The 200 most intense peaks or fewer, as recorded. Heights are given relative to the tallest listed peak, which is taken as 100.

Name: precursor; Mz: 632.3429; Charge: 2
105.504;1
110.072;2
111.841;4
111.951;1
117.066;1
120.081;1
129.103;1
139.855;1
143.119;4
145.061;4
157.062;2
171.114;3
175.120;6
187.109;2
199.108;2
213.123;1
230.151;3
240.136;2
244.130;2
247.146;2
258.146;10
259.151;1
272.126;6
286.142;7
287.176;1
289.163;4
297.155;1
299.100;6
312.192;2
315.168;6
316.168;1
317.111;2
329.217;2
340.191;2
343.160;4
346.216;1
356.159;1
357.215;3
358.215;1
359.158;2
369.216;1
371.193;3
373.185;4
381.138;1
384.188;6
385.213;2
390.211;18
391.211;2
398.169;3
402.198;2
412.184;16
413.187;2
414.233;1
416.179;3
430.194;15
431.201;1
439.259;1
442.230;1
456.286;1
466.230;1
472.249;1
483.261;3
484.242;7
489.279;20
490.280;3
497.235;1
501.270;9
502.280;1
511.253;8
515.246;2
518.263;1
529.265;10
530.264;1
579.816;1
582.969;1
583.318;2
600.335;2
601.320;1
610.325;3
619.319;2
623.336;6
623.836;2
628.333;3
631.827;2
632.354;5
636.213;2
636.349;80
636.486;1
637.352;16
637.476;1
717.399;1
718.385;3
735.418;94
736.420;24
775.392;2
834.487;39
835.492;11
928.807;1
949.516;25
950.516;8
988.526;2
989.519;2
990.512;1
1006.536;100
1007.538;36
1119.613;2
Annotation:
175.120 → y1 +R
289.163 → y2 +N
390.211 → y3 +T
489.279 → y4 +V
636.349 → y5 +F
735.418 → y6 +V
834.487 → y7 +V
949.516 → y8 +D
1006.536 → y9 +G
1119.613 → y10 +I
145.061 → b2 +SG
258.146 → b3 +I
315.168 → b4 +G
430.194 → b5 +D
529.265 → b6 +V
628.333 → b7 +V
373.185 → y3-NH3
472.249 → y4-NH3
619.319 → y5-NH3
718.385 → y6-NH3
988.526 → y9-H2O
579.816 → y11-H2O++
240.136 → b3-H2O
297.155 → b4-H2O
412.184 → b5-H2O
511.253 → b6-H2O
610.325 → b7-H2O
117.066 → a2
230.151 → a3
402.198 → a5
501.270 → a6
600.335 → a7
623.336 → precursor-H2O++
143.119 → int(GI-CO)
171.114 → int(GI)
247.146 → int(VF)
272.126 → int(GDV)
286.142 → int(IGD)
343.160 → int(GIGD)
346.216 → int(VVF)
371.193 → int(GDVV)
120.081 → imm. F
259.151 → b3 isotope
316.168 → b4 isotope
391.211 → y3 isotope
413.187 → b5-H2O isotope
431.201 → b5 isotope
490.280 → y4 isotope
530.264 → b6 isotope
623.836 → precursor-H2O++ isotope
637.352 → y5 isotope
736.420 → y6 isotope
835.492 → y7 isotope
950.516 → y8 isotope
1007.538 → y9 isotope
Putative peptide: SGIGDVVFVTNR (99%)
Mods: none | Calculated mass: 1262.6619 Da | Bonds covered: 10 of 11 | Protein match: UTP--glucose-1-phosphate uridylyltransferase (galU, Q72CK0) | Position in protein: 49-60 | Species: Nitratidesulfovibrio vulgaris | Order not shown by the fragments: S1-G2

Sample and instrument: Organisms in this study: Nitratidesulfovibrio vulgaris str. Hildenborough and Methanococcus maripaludis S2. Experimental condition: material: whole cells; medium: CCMA medium, anaerobic, 37 °C; time: stationary phase. The peptides come from proteins digested with trypsin. MS instrument: Orbitrap Exploris 480 | fragmentation: HCD.